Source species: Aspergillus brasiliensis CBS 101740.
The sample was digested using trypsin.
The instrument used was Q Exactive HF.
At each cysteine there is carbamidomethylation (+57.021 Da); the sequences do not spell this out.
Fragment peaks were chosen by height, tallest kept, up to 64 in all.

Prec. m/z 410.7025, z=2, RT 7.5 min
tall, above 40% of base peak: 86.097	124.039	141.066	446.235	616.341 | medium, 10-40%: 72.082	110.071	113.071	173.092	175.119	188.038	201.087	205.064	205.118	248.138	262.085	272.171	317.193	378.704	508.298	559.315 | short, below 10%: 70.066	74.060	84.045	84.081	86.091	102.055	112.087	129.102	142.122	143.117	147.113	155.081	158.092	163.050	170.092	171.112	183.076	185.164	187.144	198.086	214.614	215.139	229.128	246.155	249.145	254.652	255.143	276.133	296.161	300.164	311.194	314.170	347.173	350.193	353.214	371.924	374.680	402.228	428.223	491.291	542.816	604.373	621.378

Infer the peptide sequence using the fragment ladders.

Taking the precursor at m/z 410.7025 with its charge of 2+, we get a neutral mass of 819.390 Da.

y series, C-terminal residue first, counted from water plus a proton (19.018):
y1 175.119: +156.101 = R
y2 246.155: +71.036 = A
y3 317.193: +71.038 = A
y4 446.235: +129.042 = E
y5 559.315: +113.080 = L/I
y6 616.341: +57.026 = G
Delta (MH+ - last y): 204.06 = a gap that fits G + M(+15.99) (order open)

b ions read from the N-terminal end; the starting point is a proton (1.007):
b2 205.064: +204.057 = a gap that fits G + M(+15.99) (order open)
b3 262.085: +57.021 = G

Reading, N- to C-terminus: <gap 204.057>GLEAAR (unresolved stretches are given as masses). L = Leu or Ile.

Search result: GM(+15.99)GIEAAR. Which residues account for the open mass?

Gap 204.057 -> GM(+15.99) (204.057)
Peptide mass: 819.391 Da (calculated).

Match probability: 99%
Fragment assignments:
* 84.045 = E-H2O immonium
* 86.097 = L/I immonium
* 102.055 = E immonium
* 112.087 = R-NH3 immonium
* 141.066 = b2-CH4SO
* 158.092 = y1-NH3
* 175.119 = y1
* 198.086 = b3-CH4SO
* 205.064 = b2
* 214.614 = y4-H2O 2+
* 229.128 = y2-NH3
* 246.155 = y2
* 262.085 = b3
* 296.161 = int. IEA-H2O
* 300.164 = y3-NH3
* 314.170 = int. IEA
* 317.193 = y3
* 378.704 = precursor-CH4SO 2+
* 428.223 = y4-H2O
* 446.235 = y4
* 559.315 = y5
* 616.341 = y6